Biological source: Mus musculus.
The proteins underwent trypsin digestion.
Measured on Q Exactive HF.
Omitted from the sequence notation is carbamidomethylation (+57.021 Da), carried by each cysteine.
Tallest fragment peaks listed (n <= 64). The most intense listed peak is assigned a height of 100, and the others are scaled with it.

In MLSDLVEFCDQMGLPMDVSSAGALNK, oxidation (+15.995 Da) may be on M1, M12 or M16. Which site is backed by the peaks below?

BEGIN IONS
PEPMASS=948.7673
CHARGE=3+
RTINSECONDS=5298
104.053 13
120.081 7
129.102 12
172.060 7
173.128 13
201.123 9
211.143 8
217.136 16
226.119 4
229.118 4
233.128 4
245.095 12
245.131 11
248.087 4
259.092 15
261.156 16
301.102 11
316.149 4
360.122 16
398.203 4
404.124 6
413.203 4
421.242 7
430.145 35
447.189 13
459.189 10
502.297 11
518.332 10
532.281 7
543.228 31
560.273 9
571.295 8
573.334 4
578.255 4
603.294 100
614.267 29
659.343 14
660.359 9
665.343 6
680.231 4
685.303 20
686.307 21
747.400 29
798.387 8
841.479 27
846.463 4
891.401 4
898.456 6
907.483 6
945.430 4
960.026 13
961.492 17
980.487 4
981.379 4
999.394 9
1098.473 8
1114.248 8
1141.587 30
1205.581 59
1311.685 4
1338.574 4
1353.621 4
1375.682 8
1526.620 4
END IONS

Evidence: y12++ at 603.294, y12+ at 1205.581 and y14+ at 1375.682. Fits M16. Does not fit M12. M16, not M1, is consistent with y12++ at 603.294, b6+ at 659.343 and y12+ at 1205.581. The location is M16: MLSDLVEFCDQMGLPM(+15.99)DVSSAGALNK.

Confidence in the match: 99%
Fragment assignments: 603.29 -> y12++, 1205.58 -> y12+, 1141.59 -> y12-CH4SO+, 747.40 -> y8+, 961.49 -> y10+, 217.14 -> a2+, 360.12 -> internal-PM(+15.99)D, 261.16 -> y2+, 659.34 -> b6+, 173.13 -> internal-LS-CO, 447.19 -> b4+, 104.05 -> Imm-M, 245.10 -> internal-PM(+15.99), 129.10 -> y1-H2O+, 245.13 -> b2+, 502.30 -> y5+, 459.19 -> internal-PM(+15.99)DV, 660.36 -> y7+, 201.12 -> internal-LS, 560.27 -> b5+, 571.30 -> y12-CH4SO++, 211.14 -> internal-LP, 1375.68 -> y14+, 120.08 -> Imm-F, 532.28 -> a5+, 404.12 -> internal-CDQ, 1338.57 -> b11+, 1311.69 -> y14-CH4SO+, 1526.62 -> b13+, 846.46 -> y9+, 229.12 -> internal-DL, 316.15 -> internal-LSD, 573.33 -> y6+